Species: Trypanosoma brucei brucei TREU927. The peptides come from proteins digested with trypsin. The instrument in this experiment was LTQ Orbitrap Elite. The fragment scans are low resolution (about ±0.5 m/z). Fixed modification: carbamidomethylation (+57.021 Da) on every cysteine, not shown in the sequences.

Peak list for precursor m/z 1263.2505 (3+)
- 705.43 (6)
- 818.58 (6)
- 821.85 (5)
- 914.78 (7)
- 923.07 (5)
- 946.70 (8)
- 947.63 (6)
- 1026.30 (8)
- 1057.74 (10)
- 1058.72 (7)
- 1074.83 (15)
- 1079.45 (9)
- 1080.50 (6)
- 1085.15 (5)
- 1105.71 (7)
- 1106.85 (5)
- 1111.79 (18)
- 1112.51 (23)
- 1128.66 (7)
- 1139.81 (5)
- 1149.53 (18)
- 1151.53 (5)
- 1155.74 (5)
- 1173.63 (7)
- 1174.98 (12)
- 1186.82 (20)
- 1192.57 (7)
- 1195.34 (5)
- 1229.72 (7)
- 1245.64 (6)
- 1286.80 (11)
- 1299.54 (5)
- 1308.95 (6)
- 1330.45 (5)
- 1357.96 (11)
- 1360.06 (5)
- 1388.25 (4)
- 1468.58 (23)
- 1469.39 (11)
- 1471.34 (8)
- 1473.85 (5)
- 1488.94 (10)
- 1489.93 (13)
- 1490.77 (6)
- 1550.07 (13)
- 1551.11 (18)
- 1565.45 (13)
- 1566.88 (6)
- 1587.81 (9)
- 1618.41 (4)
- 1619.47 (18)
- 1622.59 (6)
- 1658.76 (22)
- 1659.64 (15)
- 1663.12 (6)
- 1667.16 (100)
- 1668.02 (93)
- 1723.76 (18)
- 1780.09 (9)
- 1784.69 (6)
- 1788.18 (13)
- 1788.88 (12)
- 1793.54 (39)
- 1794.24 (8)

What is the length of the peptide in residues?
A total of 32 residues.

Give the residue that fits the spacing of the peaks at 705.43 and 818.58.
The distance between the peaks is 113.15, which fits the residue mass of leucine or isoleucine (L/I), 113.08.

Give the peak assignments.
y28++ = 1667.16, y25++ = 1468.58, y29++ = 1723.76, y29+++ = 1149.53, b9-H2O or y28+++ = 1111.79, y10 = 1074.83, y26++ = 1550.07, y30++ = 1788.18, y12 = 1286.80, y13 or b22++ = 1357.96, y14 = 1488.94, y10-NH3 = 1057.74, y27+++ = 1079.45, y9 = 946.70, y11 = 1173.63, y10-NH3 isotope = 1058.72, y7 = 705.43, y8 = 818.58, y23++ = 1330.45, b17++ = 1085.15, y11-H2O = 1155.74, y27++ = 1618.41

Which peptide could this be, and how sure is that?
NVEIPHYYLFEECCAENMMALVQQLNSKGDGK (0.99)

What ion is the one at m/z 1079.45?
For m/z 1079.45, the assignment is y27+++: the last 27 residues (HYYLFEECCAENMMALVQQLNSKGDGK), charge 3+.

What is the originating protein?
Dihydrolipoamide acetyltransferase component of pyruvate dehydrogenase complex (Tb10.6k15.3080, Q38AK7), residues 238 to 269.